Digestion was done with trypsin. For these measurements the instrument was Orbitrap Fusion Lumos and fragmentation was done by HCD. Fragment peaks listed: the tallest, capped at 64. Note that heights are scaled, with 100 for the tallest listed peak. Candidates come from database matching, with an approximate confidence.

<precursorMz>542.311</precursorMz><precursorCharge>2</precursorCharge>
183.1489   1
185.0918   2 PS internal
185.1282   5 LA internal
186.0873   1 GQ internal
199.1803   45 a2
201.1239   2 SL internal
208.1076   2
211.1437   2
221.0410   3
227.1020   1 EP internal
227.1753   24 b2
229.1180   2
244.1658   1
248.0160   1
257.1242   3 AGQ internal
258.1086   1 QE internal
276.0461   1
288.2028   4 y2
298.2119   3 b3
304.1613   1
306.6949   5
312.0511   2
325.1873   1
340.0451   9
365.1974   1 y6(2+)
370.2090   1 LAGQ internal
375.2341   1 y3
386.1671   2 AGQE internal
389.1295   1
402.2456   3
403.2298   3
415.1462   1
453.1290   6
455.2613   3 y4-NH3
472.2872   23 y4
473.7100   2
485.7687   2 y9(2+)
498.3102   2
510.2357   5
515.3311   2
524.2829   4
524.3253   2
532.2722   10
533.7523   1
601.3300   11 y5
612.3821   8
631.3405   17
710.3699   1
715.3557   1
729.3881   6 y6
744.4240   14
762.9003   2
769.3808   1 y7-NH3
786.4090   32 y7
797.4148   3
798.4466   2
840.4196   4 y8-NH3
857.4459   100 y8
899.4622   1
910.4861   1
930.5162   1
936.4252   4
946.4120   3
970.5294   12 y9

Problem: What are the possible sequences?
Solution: ILAGQEPSLR
Assignment confidence: 99%
Further peaks fit a co-eluting peptide: VPGKDDITGEPLVQR (3+, m/z 541.96): y3 at 402.25 | y4 at 515.33 | y5 at 612.38 | y7 at 798.45